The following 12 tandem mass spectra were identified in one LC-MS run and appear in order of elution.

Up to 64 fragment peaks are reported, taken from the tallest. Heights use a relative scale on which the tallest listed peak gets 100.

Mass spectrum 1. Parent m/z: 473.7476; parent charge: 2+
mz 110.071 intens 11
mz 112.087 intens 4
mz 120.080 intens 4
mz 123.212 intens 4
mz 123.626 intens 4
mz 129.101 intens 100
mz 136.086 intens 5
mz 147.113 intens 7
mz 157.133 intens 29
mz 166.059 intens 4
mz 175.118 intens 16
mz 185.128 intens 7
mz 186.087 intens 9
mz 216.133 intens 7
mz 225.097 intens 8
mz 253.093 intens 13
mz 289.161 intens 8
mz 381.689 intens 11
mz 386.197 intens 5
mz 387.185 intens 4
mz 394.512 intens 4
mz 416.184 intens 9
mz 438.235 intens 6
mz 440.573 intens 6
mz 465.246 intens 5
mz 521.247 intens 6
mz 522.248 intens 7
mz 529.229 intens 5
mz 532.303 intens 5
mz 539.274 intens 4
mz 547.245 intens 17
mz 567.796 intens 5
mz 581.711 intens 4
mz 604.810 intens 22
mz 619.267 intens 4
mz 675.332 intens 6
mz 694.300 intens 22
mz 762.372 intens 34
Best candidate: ALSKEENR
Conf.: 0.99
Chemical formula: C38H67N13O15; Mass error: -7.7 ppm; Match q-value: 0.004; Protein: Elongin-A (ELOA, Q14241)
Fragment assignments: 762.372 (y6), 157.133 (a2), 547.245 (y4), 175.118 (y1), 381.689 (y6++), 289.161 (y2), 185.128 (b2), 438.235 (y7++), 529.229 (y4-H2O), 112.087 (R-NH3 immonium), 387.185 (KEE internal)

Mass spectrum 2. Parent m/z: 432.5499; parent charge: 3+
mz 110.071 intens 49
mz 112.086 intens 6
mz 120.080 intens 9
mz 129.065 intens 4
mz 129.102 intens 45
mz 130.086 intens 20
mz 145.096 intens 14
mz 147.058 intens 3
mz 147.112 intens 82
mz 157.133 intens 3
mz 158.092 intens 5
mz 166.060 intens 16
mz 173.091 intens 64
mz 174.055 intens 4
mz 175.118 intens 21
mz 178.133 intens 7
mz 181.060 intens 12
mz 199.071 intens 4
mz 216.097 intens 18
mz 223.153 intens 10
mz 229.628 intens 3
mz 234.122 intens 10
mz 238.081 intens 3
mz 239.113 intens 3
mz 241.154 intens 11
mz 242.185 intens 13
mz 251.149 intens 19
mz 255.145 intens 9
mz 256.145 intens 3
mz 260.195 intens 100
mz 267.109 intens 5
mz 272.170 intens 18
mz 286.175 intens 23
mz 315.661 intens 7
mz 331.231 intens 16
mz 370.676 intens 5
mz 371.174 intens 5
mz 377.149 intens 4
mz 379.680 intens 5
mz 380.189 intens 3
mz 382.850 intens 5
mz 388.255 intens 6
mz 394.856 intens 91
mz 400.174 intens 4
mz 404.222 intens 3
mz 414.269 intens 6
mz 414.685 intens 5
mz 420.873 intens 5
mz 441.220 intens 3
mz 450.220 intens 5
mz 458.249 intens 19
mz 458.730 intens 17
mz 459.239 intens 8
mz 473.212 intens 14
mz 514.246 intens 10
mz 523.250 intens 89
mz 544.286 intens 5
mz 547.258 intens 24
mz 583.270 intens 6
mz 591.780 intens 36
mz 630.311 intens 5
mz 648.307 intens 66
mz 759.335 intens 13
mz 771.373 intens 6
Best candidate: LHEQC[+71.0371]RPWR
Conf.: 0.90
Protein: Folate receptor alpha (FOLR1, P15328)
Fragment assignments: 394.856 (y8+++), 523.250 (y7++), 110.071 (H immonium), 591.780 (y8++), 175.118 (y1), 458.249 (y3), 251.149 (b2), 458.730 (y6++), 514.246 (y7-H2O++), 223.153 (a2), 583.270 (y8-NH3++), 771.373 (y5-NH3), 112.086 (R-NH3 immonium), 450.220 (y6-NH3++), 158.092 (y1-NH3), 380.189 (b3), 441.220 (y3-NH3), 229.628 (y3++)

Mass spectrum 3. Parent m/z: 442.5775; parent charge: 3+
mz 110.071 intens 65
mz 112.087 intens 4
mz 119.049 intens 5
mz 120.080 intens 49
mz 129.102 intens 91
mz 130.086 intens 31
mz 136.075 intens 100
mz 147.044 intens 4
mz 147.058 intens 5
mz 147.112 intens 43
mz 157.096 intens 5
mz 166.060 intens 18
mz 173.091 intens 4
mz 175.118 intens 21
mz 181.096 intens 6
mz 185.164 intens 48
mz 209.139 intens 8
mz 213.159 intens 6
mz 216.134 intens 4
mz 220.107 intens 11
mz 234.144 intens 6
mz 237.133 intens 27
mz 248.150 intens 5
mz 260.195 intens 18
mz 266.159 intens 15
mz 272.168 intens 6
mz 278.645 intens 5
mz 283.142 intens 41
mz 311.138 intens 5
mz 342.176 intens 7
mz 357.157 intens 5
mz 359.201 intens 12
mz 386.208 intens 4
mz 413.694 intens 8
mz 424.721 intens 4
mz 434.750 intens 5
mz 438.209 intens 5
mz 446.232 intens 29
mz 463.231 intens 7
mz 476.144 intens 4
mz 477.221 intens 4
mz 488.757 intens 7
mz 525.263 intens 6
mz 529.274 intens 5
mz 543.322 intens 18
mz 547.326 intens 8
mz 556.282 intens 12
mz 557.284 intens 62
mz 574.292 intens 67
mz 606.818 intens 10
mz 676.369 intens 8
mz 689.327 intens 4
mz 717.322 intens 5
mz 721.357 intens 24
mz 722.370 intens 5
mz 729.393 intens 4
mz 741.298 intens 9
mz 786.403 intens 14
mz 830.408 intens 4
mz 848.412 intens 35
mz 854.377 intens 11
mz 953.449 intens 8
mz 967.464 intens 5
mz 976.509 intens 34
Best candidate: IVHKGDEC[+71.0371]ILK
Conf.: 0.90
Protein: Desmoplakin (DSP, P15924)
Fragment assignments: 129.102 (y1-H2O), 110.071 (H immonium), 557.284 (y9++), 185.164 (a2), 147.112 (y1), 848.412 (y7), 976.509 (y8), 130.086 (y1-NH3), 260.195 (y2), 606.818 (y10++), 953.449 (b8), 676.369 (y5), 547.326 (y4), 488.757 (y8++), 213.159 (b2), 525.263 (b9-NH3++), 438.209 (HKGD internal), 830.408 (y7-H2O), 476.144 (GDEC[+71.0371] internal), 424.721 (y7++), 477.221 (b8++)
Probably mixed in: YFQSPSR/2 at m/z 442.71, with 175.118 (y1), 311.138 (b2), 359.201 (y3), 446.232 (y4), 574.292 (y5), 721.357 (y6)

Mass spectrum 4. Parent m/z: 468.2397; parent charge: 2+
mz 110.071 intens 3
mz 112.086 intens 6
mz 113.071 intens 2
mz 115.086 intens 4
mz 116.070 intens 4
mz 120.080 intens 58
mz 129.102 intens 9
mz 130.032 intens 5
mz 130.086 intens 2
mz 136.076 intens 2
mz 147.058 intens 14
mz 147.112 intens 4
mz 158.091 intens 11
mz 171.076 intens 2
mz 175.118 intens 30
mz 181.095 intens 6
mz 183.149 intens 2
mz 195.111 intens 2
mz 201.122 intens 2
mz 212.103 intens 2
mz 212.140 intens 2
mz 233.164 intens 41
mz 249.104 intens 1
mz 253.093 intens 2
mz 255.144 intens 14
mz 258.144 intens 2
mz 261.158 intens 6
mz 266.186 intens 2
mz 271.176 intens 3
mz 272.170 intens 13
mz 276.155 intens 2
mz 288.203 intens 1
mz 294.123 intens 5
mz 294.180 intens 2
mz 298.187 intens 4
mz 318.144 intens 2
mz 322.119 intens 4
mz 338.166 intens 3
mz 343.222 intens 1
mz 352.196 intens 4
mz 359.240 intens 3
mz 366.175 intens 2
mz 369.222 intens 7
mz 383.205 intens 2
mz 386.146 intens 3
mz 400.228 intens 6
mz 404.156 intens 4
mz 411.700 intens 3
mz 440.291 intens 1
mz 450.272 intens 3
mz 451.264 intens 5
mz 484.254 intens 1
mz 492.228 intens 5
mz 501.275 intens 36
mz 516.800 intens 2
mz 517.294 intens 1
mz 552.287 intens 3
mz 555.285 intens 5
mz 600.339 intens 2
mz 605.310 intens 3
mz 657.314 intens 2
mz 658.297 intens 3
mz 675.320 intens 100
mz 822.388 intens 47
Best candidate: IFC[+71.0371]TQPR
Conf.: 0.90
Protein: 3'-5' RNA helicase YTHDC2 (YTHDC2, Q9H6S0)
Fragment assignments: 675.320 (y5), 120.080 (F immonium), 822.388 (y6), 233.164 (a2), 501.275 (y4), 175.118 (y1), 255.144 (y2-NH3), 272.170 (y2), 158.091 (y1-NH3), 112.086 (R-NH3 immonium), 400.228 (y3), 261.158 (b2), 294.123 (FC[+71.0371]-CO internal), 322.119 (FC[+71.0371] internal), 404.156 (C[+71.0371]TQ internal), 338.166 (y5++), 658.297 (y5-NH3), 411.700 (y6++), 386.146 (C[+71.0371]TQ-H2O internal), 657.314 (y5-H2O), 383.205 (y3-NH3), 484.254 (y4-NH3)

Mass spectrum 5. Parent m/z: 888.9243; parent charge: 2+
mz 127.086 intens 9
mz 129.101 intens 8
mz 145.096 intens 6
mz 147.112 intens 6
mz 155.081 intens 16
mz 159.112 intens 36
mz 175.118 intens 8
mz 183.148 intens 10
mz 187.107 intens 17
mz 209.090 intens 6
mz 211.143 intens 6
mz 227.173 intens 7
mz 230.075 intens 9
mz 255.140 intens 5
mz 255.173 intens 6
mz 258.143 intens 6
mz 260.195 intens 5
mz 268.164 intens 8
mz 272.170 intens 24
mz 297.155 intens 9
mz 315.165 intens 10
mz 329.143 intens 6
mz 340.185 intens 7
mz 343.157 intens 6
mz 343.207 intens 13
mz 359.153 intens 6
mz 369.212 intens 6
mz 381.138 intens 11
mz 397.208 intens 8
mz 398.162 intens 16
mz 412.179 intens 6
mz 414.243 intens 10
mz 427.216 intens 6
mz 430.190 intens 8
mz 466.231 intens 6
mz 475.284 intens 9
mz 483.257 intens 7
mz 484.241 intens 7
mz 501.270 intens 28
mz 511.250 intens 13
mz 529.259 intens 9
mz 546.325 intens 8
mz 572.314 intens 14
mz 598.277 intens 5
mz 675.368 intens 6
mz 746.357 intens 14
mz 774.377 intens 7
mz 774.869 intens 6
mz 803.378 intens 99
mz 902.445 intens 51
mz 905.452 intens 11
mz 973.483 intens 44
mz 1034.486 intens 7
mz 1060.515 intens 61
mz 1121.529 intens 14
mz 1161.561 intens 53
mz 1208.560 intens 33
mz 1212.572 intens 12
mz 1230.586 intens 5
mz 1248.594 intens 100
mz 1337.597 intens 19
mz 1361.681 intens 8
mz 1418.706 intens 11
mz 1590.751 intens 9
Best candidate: SVGDGLSTSAVGC[+71.0371]ASAAPR
Conf.: 0.90
Protein: DNA excision repair protein ERCC-6 (ERCC6, Q03468)
Fragment assignments: 1248.594 (y13), 803.378 (y8), 1060.515 (y11), 1161.561 (y12), 902.445 (y9), 973.483 (y10), 159.112 (a2), 501.270 (y5), 272.170 (y2), 187.107 (b2), 398.162 (b5-H2O), 746.357 (y7), 572.314 (y6), 511.250 (b6-H2O), 343.207 (y3), 1418.706 (y15), 315.165 (SAVG internal), 414.243 (y4), 1590.751 (y17), 529.259 (b6), 230.075 (GDG internal), 1361.681 (y14), 175.118 (y1), 343.157 (GDGL internal), 258.143 (GLS internal), 359.153 (b4), 329.143 (VGDG internal), 598.277 (b7-H2O), 1230.586 (y13-H2O)

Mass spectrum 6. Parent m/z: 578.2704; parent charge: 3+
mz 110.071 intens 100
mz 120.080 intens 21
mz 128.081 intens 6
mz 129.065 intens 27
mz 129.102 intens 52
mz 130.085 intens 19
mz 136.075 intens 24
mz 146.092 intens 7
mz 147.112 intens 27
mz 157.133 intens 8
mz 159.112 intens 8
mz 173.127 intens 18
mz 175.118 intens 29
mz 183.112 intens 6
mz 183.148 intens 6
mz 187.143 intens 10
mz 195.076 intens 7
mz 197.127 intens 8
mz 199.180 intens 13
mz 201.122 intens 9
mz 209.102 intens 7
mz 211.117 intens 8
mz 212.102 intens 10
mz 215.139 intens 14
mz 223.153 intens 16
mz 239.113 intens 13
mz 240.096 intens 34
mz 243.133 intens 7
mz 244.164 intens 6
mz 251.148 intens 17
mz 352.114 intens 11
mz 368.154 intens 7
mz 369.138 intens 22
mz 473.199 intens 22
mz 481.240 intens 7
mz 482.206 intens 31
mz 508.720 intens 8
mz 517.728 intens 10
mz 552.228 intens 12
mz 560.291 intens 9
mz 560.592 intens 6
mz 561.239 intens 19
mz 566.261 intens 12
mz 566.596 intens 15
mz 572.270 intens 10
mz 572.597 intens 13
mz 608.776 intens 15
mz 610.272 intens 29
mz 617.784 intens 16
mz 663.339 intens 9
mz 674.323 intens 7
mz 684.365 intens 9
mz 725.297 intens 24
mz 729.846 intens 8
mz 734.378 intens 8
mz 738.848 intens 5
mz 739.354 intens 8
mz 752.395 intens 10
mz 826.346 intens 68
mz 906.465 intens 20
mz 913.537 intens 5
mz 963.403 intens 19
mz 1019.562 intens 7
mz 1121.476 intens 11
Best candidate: QQELLSAHTDFC[+71.0371]NR
Conf.: 0.90
Protein: E3 ubiquitin-protein ligase ZNF598 (ZNF598, Q86UK7)
Fragment assignments: 110.071 (H immonium), 826.346 (y6), 240.096 (b2-NH3), 482.206 (y7++), 175.118 (y1), 610.272 (y4), 725.297 (y5), 473.199 (y7-H2O++), 369.138 (b3-NH3), 120.080 (F immonium), 963.403 (y7), 561.239 (y9++), 173.127 (LS-CO internal), 617.784 (y10++), 608.776 (y10-H2O++), 215.139 (EL-CO internal), 239.113 (b2-H2O), 572.597 (precursor-NH3+++), 552.228 (y9-H2O++), 1121.476 (y9), 517.728 (y8++), 572.270 (precursor-H2O+++), 752.395 (b7-H2O), 201.122 (LS internal), 729.846 (y12-H2O++), 508.720 (y8-H2O++), 739.354 (y12++ 13C), 674.323 (y11++), 243.133 (EL internal), 209.102 (AH internal), 368.154 (b3-H2O), 481.240 (b4-H2O), 183.112 (LS-H2O internal), 738.848 (y12++)

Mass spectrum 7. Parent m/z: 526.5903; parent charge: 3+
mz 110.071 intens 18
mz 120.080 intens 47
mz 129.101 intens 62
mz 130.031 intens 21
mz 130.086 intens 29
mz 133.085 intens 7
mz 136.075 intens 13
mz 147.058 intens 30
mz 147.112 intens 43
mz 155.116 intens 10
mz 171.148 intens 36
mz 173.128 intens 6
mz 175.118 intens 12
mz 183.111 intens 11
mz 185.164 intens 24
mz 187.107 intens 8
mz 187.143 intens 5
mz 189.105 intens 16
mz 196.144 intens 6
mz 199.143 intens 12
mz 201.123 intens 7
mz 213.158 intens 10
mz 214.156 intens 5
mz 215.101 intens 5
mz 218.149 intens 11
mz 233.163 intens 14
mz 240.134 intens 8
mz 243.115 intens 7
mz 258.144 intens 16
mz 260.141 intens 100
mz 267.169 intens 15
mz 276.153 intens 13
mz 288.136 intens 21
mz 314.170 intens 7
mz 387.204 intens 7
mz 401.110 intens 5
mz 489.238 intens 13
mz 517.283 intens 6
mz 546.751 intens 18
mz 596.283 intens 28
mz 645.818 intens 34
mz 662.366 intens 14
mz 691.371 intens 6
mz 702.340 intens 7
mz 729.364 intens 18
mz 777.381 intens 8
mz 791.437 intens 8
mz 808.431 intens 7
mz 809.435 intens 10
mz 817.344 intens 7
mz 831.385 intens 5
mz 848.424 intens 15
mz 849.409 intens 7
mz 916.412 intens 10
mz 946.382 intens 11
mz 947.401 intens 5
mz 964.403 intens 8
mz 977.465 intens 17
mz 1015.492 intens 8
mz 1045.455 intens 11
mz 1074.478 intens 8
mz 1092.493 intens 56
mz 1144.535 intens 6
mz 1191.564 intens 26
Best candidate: C[+71.0371]LVVDEADRMVEK
Conf.: 0.90
Protein: ATP-dependent RNA helicase DDX24 (DDX24, Q9GZR7)
Fragment assignments: 260.141 (a2), 129.101 (y1-H2O), 1092.493 (y9), 147.112 (y1), 171.148 (VV-CO internal), 645.818 (y11++), 147.058 (a1), 130.086 (y1-NH3), 596.283 (y10++), 1191.564 (y10), 185.164 (LV-CO internal), 288.136 (b2), 546.751 (y9++), 977.465 (y8), 258.144 (y2-H2O), 848.424 (y7), 662.366 (y5), 489.238 (y8++), 276.153 (y2), 199.143 (VV internal), 916.412 (b8), 213.158 (LV internal), 1074.478 (y9-H2O), 187.107 (VD-CO internal), 777.381 (y6), 387.204 (b3), 314.170 (VVD internal), 215.101 (VD internal)

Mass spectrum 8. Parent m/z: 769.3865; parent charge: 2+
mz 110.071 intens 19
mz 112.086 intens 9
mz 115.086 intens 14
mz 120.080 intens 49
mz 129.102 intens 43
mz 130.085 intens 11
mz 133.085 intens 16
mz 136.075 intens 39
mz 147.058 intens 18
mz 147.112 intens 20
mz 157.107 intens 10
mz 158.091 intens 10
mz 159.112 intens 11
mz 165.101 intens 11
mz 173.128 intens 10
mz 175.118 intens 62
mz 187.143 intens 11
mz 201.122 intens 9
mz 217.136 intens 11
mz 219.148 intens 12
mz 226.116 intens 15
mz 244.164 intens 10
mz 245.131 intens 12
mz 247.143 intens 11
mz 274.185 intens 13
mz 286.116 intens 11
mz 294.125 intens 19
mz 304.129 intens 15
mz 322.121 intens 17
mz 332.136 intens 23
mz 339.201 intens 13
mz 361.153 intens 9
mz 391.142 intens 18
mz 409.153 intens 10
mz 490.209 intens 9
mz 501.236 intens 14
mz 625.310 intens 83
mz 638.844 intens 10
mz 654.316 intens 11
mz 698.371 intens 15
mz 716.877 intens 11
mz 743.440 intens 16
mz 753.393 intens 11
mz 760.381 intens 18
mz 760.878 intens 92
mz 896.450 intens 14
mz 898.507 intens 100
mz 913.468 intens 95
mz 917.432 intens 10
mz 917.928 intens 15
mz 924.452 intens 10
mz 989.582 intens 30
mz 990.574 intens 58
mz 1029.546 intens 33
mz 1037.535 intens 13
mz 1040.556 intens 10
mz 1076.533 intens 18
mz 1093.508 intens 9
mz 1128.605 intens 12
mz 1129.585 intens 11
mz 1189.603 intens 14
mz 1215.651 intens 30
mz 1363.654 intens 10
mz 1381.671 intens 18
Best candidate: RSGAELALDYLC[+71.0371]R
Conf.: 0.90
Protein: Protein cholesin (CHLSN, Q9BRJ6)
Fragment assignments: 913.468 (b9), 760.878 (precursor-NH3++), 625.310 (y4), 175.118 (y1), 136.075 (Y immonium), 332.136 (y2-NH3), 1076.533 (b10), 1381.671 (y12), 760.381 (precursor-H2O++), 896.450 (b9-NH3), 501.236 (b5), 1189.603 (b11), 1037.535 (y8), 924.452 (y7), 1363.654 (b12), 157.107 (y1-H2O), 158.091 (y1-NH3), 112.086 (R-NH3 immonium)

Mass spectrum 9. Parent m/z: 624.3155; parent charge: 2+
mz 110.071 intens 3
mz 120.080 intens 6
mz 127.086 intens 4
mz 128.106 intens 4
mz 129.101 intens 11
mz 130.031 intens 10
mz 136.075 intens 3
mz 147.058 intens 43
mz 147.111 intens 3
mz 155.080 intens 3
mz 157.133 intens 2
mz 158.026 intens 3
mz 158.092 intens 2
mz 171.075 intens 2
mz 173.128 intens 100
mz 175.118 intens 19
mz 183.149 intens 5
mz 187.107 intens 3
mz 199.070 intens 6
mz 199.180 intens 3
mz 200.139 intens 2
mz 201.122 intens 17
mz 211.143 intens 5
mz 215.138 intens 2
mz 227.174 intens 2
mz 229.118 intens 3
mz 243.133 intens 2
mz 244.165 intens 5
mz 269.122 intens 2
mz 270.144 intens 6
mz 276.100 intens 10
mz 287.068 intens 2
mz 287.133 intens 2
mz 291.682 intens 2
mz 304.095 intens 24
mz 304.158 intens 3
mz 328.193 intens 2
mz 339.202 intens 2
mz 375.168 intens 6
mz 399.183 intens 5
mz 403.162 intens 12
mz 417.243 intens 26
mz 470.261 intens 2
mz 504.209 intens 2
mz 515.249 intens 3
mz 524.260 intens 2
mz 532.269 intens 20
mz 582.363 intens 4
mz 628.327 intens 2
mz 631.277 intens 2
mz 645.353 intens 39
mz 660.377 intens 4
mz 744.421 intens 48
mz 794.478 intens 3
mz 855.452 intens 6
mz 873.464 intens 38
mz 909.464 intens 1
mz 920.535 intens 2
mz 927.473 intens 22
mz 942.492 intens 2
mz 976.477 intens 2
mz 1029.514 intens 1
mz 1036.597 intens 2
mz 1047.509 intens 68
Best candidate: SIC[+71.0371]EVLDLER
Conf.: 0.90
Protein: Protein DEK (DEK, P35659)
Fragment assignments: 173.128 (a2), 1047.509 (y8), 744.421 (y6), 645.353 (y5), 873.464 (y7), 417.243 (y3), 304.095 (C[+71.0371]E internal), 532.269 (y4), 175.118 (y1), 201.122 (b2), 403.162 (C[+71.0371]EV internal), 276.100 (C[+71.0371]E-CO internal), 855.452 (y7-H2O), 375.168 (b3), 304.158 (y2), 229.118 (EV internal), 515.249 (y4-NH3), 628.327 (y5-NH3), 524.260 (y8++), 243.133 (LE internal), 287.133 (y2-NH3), 215.138 (LE-CO internal), 158.092 (y1-NH3), 504.209 (b4)

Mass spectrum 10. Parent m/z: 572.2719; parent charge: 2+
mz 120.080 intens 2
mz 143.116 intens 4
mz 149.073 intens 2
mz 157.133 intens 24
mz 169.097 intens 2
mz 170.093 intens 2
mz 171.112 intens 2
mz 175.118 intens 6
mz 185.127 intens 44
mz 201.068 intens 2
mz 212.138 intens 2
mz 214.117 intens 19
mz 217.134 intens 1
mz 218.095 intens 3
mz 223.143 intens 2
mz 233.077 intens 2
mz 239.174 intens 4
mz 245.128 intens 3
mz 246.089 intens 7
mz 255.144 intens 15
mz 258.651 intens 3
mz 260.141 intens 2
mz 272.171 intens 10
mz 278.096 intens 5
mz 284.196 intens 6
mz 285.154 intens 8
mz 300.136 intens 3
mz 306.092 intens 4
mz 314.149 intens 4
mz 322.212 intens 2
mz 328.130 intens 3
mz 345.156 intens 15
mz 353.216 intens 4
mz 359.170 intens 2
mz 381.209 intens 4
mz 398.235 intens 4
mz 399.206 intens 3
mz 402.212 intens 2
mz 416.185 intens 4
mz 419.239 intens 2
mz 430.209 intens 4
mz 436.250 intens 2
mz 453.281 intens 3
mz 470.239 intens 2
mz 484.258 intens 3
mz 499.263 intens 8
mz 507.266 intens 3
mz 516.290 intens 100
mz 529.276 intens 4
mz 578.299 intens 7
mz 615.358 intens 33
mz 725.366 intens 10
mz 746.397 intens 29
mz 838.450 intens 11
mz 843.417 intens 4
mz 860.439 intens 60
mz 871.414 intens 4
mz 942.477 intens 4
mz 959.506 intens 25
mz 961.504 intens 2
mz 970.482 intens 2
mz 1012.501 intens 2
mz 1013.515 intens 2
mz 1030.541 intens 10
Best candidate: MC[+71.0371]LFAGFQR
Conf.: 0.90
Protein: Heterogeneous nuclear ribonucleoprotein U (HNRNPU, Q00839)
Fragment assignments: 838.450 (y7), 725.366 (y6), 578.299 (y5), 175.118 (y1), 278.096 (a2), 306.092 (b2), 507.266 (y4), 120.080 (F immonium), 1012.501 (y8)

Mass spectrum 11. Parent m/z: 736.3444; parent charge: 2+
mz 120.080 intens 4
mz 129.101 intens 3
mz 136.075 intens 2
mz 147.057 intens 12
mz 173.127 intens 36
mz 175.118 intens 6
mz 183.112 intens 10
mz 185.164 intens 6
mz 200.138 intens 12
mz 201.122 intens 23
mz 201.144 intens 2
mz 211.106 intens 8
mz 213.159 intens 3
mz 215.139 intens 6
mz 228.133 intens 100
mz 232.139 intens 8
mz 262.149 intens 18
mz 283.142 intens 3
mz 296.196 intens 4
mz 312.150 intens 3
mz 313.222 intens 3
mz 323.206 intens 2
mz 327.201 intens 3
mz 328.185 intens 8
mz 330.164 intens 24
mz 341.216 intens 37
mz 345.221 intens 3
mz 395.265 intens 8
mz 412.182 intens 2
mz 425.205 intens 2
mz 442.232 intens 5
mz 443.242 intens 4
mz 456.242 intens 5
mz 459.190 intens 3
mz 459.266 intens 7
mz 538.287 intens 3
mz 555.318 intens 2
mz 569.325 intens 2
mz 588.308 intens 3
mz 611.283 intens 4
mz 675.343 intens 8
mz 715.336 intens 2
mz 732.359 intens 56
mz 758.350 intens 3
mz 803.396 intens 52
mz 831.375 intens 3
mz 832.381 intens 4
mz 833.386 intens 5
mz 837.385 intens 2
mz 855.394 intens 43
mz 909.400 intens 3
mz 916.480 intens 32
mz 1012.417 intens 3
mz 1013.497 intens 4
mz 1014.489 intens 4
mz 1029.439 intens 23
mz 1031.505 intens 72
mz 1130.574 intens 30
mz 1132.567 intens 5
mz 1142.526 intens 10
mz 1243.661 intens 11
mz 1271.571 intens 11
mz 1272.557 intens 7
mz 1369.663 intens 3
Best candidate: TVEIC[+71.0371]PFSFDSR
Conf.: 0.90
Protein: Targeting protein for Xklp2 (TPX2, Q9ULW0)
Fragment assignments: 855.394 (y7), 173.127 (a2), 330.164 (b3), 201.122 (b2), 1029.439 (y8), 262.149 (y2), 1271.571 (y10), 183.112 (b2-H2O), 1142.526 (y9), 175.118 (y1), 120.080 (F immonium), 758.350 (y6), 1012.417 (y8-NH3), 312.150 (b3-H2O), 837.385 (y7-H2O)
Probably mixed in: LNLVDLAGSENIGR/2 at m/z 735.90, with 228.133 (b2), 232.139 (y2), 341.216 (b3), 345.221 (y3), 459.266 (y4), 588.308 (y5), 675.343 (y6), 732.359 (y7), 803.396 (y8), 916.480 (y9), 1031.505 (y10), 1130.574 (y11), 1243.661 (y12)

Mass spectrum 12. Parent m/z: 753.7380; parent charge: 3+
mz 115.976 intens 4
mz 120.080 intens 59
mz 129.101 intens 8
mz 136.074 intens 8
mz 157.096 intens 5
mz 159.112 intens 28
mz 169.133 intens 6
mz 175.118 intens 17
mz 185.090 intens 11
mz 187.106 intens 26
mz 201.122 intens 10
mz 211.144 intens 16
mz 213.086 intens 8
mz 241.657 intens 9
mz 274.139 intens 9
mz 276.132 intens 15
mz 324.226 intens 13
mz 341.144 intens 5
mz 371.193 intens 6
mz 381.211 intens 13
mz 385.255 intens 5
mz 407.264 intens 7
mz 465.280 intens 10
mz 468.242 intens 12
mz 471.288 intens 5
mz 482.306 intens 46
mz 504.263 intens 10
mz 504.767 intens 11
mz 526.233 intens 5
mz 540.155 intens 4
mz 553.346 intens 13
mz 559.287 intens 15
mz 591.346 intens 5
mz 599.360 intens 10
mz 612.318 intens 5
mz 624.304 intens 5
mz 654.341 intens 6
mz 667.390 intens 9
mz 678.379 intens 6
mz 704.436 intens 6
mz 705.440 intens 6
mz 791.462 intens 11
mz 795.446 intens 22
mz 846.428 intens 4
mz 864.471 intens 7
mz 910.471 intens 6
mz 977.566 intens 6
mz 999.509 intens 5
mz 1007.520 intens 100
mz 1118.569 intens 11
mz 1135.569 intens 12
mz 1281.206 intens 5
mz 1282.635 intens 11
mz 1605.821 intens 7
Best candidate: SVSPSPVPLLFQPDQNAPPIR
Conf.: 0.99
Chemical formula: C103H163N27O30; Mass error: -6.1 ppm; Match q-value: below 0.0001
Fragment assignments: 1007.520 (y9), 120.080 (F immonium), 482.306 (y4), 159.112 (a2), 187.106 (b2), 795.446 (y7), 175.118 (y1), 211.144 (PL internal), 276.132 (FQ internal), 559.287 (y10-H2O++), 381.211 (PSPV internal), 324.226 (PLL internal), 553.346 (y5), 1135.569 (y10), 1118.569 (y10-NH3), 1282.635 (y11), 185.090 (SP internal), 504.767 (y9++ 13C), 465.280 (y4-NH3), 504.263 (y9++), 241.657 (y4++), 667.390 (y6), 274.139 (b3), 213.086 (PD internal), 864.471 (b9), 407.264 (PVPL internal), 977.566 (b10), 654.341 (b7), 910.471 (y8), 371.193 (b4), 341.144 (QPD internal), 591.346 (PSPVPL internal), 385.255 (y3), 157.096 (SP-CO internal)

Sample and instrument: Sample from Homo sapiens. Sample details: strain: A549; material: cell lysate immunoprecipitate; extract: anti-FLAG immunoprecipitation. The sample was digested using trypsin. Spectra were recorded on Orbitrap Exploris 480 using HCD fragmentation.